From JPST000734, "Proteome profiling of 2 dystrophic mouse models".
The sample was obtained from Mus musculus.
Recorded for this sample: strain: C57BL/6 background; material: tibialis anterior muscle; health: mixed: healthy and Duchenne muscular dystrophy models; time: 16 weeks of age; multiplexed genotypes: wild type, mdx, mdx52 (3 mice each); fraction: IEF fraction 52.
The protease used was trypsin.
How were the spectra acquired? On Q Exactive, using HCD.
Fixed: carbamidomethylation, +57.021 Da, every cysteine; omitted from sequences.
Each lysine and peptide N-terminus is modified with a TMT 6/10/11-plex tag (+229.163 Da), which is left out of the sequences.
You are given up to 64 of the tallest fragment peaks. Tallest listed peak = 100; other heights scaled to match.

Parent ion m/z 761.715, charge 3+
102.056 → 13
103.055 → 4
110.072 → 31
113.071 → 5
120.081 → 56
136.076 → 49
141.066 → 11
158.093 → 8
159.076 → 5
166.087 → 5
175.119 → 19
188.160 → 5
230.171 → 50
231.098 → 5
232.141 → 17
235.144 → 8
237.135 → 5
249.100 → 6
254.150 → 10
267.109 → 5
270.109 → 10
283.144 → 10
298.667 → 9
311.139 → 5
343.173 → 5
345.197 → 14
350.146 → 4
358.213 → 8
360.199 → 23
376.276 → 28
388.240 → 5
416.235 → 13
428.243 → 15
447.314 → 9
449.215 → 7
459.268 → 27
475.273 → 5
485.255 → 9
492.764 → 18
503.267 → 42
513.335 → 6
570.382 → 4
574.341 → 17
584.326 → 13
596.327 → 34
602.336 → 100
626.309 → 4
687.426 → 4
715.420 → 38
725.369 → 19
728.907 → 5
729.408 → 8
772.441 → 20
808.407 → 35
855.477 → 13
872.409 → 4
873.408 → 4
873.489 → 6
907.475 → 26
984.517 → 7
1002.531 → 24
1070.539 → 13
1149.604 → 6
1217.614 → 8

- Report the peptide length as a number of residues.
  18 residues long.

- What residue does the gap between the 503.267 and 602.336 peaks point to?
  A residue mass of 99.068, that of valine (V), matches the observed gap of 99.069.

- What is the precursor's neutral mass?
  By the relation M = (m/z − 1.00728) × 3, M is 2282.123 Da.

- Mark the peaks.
  y1 +R	175.119
y2 +G	232.141
y3 +Q	360.199
y4 +V	459.268
y5 +H	596.327
y5^2	298.667
y6 +E	725.369
y7 +M[Oxidation]	872.409
b1 +D	345.197
b2 +A	416.235
b3 +S	503.267
b4 +V	602.336
b5 +I	715.420
b6 +G	772.441
b7 +T	873.489
b8 +E	1002.531
b9 +F	1149.604
y1-NH3	158.093
y3-NH3	343.173
y7-CH4SO	808.407
y8-CH4SO	907.475
y9-CH4SO	1070.539
y10-CH4SO	1217.614
b3-H2O	485.255
b4-H2O	584.326
b7-H2O	855.477
b8-H2O	984.517
a2	388.240
a3	475.273
a4	574.341
a5	687.426
internal AS-H2O	141.066
internal AS	159.076
internal TE	231.098
internal HV	237.135
internal EH-H2O	249.100
internal EH	267.109
internal FY-CO	283.144
internal FY	311.139
E immonium	102.056
H immonium	110.072
F immonium	120.081
Y immonium	136.076
intact tag	230.171
y7 13C	873.408

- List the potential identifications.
  DASVIGTEFYVM[Oxidation]EHVQGR (99%)

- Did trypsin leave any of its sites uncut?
  Zero missed sites.

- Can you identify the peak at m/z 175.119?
  The ion y1 accounts for m/z 175.119: the last residue (R), charge 1+.

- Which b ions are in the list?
  b1, b2, b3, b4, b5, b6, b7, b8 and b9.

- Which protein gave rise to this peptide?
  Acyl-CoA dehydrogenase family member 11 (Acad11, Q80XL6), residues 108 to 125.